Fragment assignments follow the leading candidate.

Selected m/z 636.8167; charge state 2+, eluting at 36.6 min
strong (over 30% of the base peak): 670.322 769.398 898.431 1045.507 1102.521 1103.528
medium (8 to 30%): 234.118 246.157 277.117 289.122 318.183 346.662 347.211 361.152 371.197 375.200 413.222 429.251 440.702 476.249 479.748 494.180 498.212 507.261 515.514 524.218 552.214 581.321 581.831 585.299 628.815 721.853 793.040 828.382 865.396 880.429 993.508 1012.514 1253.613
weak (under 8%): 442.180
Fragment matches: y4 507.261; y5 +Y 670.322; y6 +V 769.398; y7 +E 898.431; y8 +F 1045.507; y9 +G 1102.521; b4 375.200; y7-18 880.429; b6-18 585.299; internal-FE 277.117; internal-LGF 318.183; internal-C(cam)TV 361.152; internal-VYC(cam)T 524.218; internal-EVYC(cam) 552.214; y9 13C 1103.528
Peptide: GLGFEVYC(cam)TVK (prob. 0.99)
PTMs: carbamidomethylation on C8
Calculated monoisotopic mass: 1271.6220 Da
Termini: one end was not made by the enzyme
Stretches of unproven order: G1-L2, C8-K11

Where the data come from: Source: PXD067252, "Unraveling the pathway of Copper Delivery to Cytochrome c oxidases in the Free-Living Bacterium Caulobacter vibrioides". The material is from Caulobacter vibrioides NA1000. Sample details: strain: NA1000; material: whole cells. enzyme=trypsin. MS/MS acquired on timsTOF Pro.